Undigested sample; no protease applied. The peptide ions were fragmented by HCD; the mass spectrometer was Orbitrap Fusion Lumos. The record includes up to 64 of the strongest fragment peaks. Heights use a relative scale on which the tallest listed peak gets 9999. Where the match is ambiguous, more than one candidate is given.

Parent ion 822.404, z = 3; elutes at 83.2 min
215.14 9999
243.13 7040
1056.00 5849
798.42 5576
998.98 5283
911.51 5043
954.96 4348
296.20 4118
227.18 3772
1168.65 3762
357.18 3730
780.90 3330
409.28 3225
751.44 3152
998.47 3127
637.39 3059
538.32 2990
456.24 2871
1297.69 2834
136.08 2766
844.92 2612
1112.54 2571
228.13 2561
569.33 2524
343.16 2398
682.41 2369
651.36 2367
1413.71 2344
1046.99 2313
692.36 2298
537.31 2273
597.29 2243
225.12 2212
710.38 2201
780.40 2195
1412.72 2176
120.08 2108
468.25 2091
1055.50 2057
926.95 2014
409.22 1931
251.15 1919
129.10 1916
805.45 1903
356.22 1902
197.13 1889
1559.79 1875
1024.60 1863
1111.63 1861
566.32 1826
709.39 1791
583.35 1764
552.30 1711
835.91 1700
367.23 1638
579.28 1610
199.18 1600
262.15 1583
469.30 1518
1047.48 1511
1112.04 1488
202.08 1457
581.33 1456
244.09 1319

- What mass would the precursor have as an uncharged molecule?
  Multiplying (m/z − 1.00728) by 3 gives a neutral mass of 2464.190 Da.

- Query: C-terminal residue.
  It is serine (S).

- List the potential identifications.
  ELLNSGYEFDEGSIIFNKFRS [99%]

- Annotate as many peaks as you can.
  262.15 is y2 | 409.22 is y3 | 537.31 is y4 | 651.36 is y5 | 798.42 is y6 | 911.51 is y7 | 1024.60 is y8 | 1111.63 is y9 | 1168.65 is y10 | 1297.69 is y11 | 1412.72 is y12 | 1559.79 is y13 | 780.40 is y13^2+ | 844.92 is y14^2+ | 954.96 is y16^2+ | 998.47 is y17^2+ | 1055.50 is y18^2+ | 1112.04 is y19^2+ | 243.13 is b2 | 356.22 is b3 | 835.91 is y14-H2O^2+ | 225.12 is b2-H2O | 597.29 is b6-NH3 | 215.14 is a2 | 199.18 is internal LL-CO | 202.08 is internal NS | 227.18 is internal LL | 228.13 is internal LN | 120.08 is imm F | 136.08 is imm Y | 780.90 is y13^2+ iso1 | 998.98 is y17^2+ iso1 | 1112.54 is y19^2+ iso1 | 1413.71 is y12 iso1

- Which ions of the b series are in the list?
  b2 and b3.